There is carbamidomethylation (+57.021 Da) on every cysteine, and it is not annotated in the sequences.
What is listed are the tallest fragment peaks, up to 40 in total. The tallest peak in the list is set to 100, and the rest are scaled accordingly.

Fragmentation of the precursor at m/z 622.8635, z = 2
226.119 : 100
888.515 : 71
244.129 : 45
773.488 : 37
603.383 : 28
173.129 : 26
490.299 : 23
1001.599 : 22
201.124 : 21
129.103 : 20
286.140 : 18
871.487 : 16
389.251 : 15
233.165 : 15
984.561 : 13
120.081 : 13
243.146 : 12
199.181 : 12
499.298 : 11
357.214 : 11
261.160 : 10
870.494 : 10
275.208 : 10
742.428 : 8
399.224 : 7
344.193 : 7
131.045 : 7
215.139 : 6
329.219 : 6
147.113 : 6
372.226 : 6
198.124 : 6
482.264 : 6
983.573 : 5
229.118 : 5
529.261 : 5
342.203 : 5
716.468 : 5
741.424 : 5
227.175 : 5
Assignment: (carb)-SLIDGILTNKK
ID confidence: 99%
Mods: carbamylation on the N-terminus; Molecular formula: C54H97N15O18; Mass error: -0.9 ppm; Intensity explained: 80%; Protein match: 17-beta-hydroxysteroid dehydrogenase 13 (HSD17B13, Q7Z5P4); Taxon: Homo sapiens
Fragment assignments: 147.113 is y1, 275.208 is y2, 389.251 is y3, 490.299 is y4, 603.383 is y5, 716.468 is y6, 773.488 is y7, 888.515 is y8, 1001.599 is y9, 131.045 is b1, 244.129 is b2, 357.214 is b3, 529.261 is b5, 129.103 is y1-H2O, 372.226 is y3-NH3, 871.487 is y8-NH3, 226.119 is b2-H2O, 329.219 is a3, 199.181 is int. LI-CO, 201.124 is int. ID-CO, 215.139 is int. LT, 227.175 is int. LI, 229.118 is int. ID, 243.146 is int. NK, 286.140 is int. IDG, 342.203 is int. LID, 344.193 is int. TNK, 399.224 is int. LIDG

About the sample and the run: The analysed material came from Homo sapiens. Recorded for this sample: material: liver tissue; method: LC-MS/MS, Q Exactive HF. Enzyme: trypsin. The spectra were recorded with HCD fragmentation.